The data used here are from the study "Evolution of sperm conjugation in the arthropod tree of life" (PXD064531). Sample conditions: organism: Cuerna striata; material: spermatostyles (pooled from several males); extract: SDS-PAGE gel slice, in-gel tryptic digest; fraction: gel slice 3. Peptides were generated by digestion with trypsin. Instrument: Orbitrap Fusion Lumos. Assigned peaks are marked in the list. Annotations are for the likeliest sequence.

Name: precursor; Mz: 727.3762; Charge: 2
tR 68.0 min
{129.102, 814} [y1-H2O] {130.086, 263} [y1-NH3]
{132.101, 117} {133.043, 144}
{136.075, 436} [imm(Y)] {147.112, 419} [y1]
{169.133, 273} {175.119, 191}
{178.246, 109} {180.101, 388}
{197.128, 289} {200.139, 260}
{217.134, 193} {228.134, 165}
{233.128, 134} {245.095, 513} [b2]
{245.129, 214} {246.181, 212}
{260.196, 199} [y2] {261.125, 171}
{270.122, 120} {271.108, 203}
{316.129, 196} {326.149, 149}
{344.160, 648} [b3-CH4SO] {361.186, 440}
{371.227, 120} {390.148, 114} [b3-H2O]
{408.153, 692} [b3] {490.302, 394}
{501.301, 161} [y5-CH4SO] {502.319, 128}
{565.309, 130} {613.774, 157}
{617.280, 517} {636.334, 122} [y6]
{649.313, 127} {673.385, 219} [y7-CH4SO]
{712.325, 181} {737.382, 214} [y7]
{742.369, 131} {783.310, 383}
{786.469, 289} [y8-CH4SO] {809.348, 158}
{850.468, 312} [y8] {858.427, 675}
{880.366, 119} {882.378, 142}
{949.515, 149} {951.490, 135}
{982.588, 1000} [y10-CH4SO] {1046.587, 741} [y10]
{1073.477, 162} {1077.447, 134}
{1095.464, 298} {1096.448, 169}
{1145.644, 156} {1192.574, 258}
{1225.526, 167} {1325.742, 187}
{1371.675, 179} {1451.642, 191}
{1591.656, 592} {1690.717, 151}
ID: M[+15.9949]PYPVITAM[+15.9949]GTLK
Assignment confidence: high
Calculated mass: 1452.7357 Da
Error: +1.5 ppm
Matched intensity: 41%
Backbone bonds with an ion: 7 of 12
Measured neutral mass: 1452.738 Da